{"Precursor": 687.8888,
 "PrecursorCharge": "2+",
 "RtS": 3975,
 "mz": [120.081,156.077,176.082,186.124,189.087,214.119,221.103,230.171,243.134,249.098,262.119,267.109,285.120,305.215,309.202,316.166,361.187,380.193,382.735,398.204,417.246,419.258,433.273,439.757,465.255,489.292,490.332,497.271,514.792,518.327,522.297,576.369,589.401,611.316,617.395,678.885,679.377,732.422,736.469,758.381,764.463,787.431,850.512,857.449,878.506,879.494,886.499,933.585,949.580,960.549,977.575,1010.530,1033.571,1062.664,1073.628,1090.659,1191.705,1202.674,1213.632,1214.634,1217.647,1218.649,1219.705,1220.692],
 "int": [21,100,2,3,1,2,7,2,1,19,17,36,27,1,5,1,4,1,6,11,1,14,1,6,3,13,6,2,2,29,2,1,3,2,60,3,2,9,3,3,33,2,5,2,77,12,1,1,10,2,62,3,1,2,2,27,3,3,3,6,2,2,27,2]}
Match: (+304.21)-NVVFNVIEH
Conf.: 0.99
Close rivals: none
Precursor error: +0.2 ppm | Intensity explained: 84% | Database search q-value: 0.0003 | Species: Mus musculus | Measured neutral mass: 1373.763 Da | Order not fixed by the main ion series: none
What each peak is: 120.08: imm F, 156.08: y1, 186.12: int. NV-CO, 214.12: int. NV, 243.13: int. IE, 262.12: int. FN, 267.11: y2-H2O, 285.12: y2, 305.22: tag ion, 361.19: int. VFN, 380.19: y3-H2O, 398.20: y3, 419.26: b1, 490.33: a2, 497.27: y4, 518.33: b2, 589.40: a3, 611.32: y5, 617.40: b3, 678.89: prec-H2O++, 679.38: prec-NH3++, 736.47: a4, 758.38: y6, 764.46: b4, 850.51: a5, 857.45: y7, 878.51: b5, 949.58: a6, 960.55: b6-NH3, 977.58: b6, 1062.66: a7, 1073.63: b7-NH3, 1090.66: b7, 1191.71: a8, 1202.67: b8-NH3, 1219.71: b8

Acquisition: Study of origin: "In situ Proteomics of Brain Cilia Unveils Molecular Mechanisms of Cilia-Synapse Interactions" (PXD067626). Sample from Mus musculus. Digestion of the proteins employed trypsin. Ion dissociation was performed by HCD.